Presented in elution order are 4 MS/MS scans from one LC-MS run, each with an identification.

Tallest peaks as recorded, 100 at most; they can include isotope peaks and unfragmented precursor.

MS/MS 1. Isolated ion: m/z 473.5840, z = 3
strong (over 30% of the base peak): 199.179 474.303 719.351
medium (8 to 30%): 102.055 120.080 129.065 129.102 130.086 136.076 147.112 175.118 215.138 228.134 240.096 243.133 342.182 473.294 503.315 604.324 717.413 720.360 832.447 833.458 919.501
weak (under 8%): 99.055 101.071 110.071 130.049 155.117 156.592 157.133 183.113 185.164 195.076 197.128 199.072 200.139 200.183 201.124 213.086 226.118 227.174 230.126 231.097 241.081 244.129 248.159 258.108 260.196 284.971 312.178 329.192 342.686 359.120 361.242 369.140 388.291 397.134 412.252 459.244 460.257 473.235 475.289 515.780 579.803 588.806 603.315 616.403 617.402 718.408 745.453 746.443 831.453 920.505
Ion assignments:
  129.102 y1-H2O
  215.138 a2
  147.112 y1
  919.501 y8
  503.315 y4
  102.055 immonium E
  243.133 b2
  130.086 y1-NH3
  260.196 y2
  616.403 y5
  101.071 immonium Q
  388.291 y3
  588.806 y10 2+
  920.505 y8 M+1
  579.803 y10-H2O 2+
  460.257 y8 2+
  617.402 y5 M+1
Best hit: LEEQSSEIDKLK
P(correct): 0.99
Modified residues: none | Formula: C60H103N15O24 | Protein match: Acetyl-coenzyme A synthetase 1 (ACS1, Q01574) | Residues: 11-22 | Residues the ladder does not order: L1-E2, E3-Q4, S5-E7

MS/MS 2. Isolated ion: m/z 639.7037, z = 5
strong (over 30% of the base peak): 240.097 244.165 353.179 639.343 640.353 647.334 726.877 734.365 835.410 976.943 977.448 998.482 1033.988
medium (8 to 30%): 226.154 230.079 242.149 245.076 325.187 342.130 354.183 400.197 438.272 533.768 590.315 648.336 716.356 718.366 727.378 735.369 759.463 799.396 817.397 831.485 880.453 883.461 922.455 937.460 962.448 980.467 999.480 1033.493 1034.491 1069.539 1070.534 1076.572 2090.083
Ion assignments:
  734.365 y8
  647.334 y7
  244.165 y2
  977.448 b17 2+ M+1
  976.943 b17 2+
  835.410 y9
  998.482 y10
  716.356 y8-H2O
  590.315 y6
  999.480 y10 M+1
  735.369 y8 M+1
  817.397 y9-H2O
  1069.539 b9
  1070.534 b9 M+1
  226.154 y2-H2O
  648.336 y7 M+1
  922.455 b8
  1033.493 b18 2+
  342.130 internal PED
  980.467 y10-H2O
  245.076 internal DE
Best hit: AKDEVELHFPKPEDPAC[Methylthio]IMYTSGSTGTPK
P(correct): 0.90
Modified residues: methylthio (MMTS) blocking on C17 | Formula: C139H216N34O46S3 | Protein match: Long-chain-fatty-acid--CoA ligase 4 (FAA4, P47912) | Residues: 250-278 | Residues the ladder does not order: A1-H8, P10-C17, S24-T27, P28-K29

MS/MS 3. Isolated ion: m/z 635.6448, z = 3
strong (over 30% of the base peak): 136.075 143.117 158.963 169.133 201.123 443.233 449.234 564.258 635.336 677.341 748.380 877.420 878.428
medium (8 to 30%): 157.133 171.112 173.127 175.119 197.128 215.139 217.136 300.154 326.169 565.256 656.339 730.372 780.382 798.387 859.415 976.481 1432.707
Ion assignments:
  143.117 a2
  748.380 y7
  564.258 y5
  877.420 y8
  677.341 y6
  449.234 y4
  169.133 internal PV-CO
  878.428 y8 M+1
  798.387 b8
  326.169 internal PVE
  859.415 y8-H2O
  976.481 y9
  197.128 internal PV
  171.112 b2
  730.372 y7-H2O
  780.382 b8-H2O
  300.154 internal VEA
Best hit: AVSNTPVEMVEALDSSQK
P(correct): 0.99
Modified residues: none | Formula: C79H133N21O31S | Protein match: Protein TMA108 (TMA108, P40462) | Residues: 187-204 | Residues the ladder does not order: A1-V2, S3-E8, S15-K18

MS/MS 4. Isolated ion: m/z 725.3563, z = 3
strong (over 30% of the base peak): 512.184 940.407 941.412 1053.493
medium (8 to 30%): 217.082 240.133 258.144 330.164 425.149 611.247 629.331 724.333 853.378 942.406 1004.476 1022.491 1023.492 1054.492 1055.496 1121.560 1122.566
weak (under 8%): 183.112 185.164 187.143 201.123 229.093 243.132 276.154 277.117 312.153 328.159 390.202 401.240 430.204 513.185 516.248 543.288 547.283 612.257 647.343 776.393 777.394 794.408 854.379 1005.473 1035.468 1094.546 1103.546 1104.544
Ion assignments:
  940.407 y8
  512.184 y4
  1053.493 y9
  941.412 y8 M+1
  611.247 y5
  1022.491 b9
  1054.492 y9 M+1
  1121.560 b10
  425.149 y3
  240.133 b2-H2O
  1023.492 b9 M+1
  853.378 y7
  330.164 internal ISE
  1004.476 b9-H2O
  217.082 internal SE
  1122.566 b10 M+1
  1055.496 y9 M+2
  258.144 b2
  629.331 b5-H2O
  776.393 b6-H2O
  312.153 internal ISE-H2O
  513.185 y4 M+1
  229.093 internal GGN
  277.117 internal FE
  516.248 b4-H2O
  1103.546 b10-H2O
  854.379 y7 M+1
  276.154 y2
  1005.473 b9-H2O M+1
  328.159 internal GGNV
  777.394 b6-H2O M+1
  1104.544 b10-H2O M+1
  390.202 internal FEL
  647.343 b5
  794.408 b6
  183.112 internal IS-H2O
  243.132 internal EL
  201.123 internal IS
Best hit: EKFELFGGNVISELVSC[Methylthio]EK
P(correct): 0.99
Modified residues: methylthio (MMTS) blocking on C17 | Formula: C96H152N22O31S2 | Protein match: Hsp90 co-chaperone AHA1 (AHA1, Q12449) | Residues: 259-277 | Residues the ladder does not order: E1-K2, F3-L5, G7-N9, E13-L14, E18-K19

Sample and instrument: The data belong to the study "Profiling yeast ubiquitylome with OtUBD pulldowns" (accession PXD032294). The sample was prepared from Saccharomyces cerevisiae. Yeast grown in YPD to mid-log phase and lysed by cryogrinding with NEM. Lysate was native or urea-denatured, then pulled down with OtUBD or control resin and eluted with glycine pH 2.5. Proteins were MMTS-alkylated, trypsin-digested and analysed by LC-MS/MS on a Q Exactive. Digest: trypsin. Acquired on Q Exactive.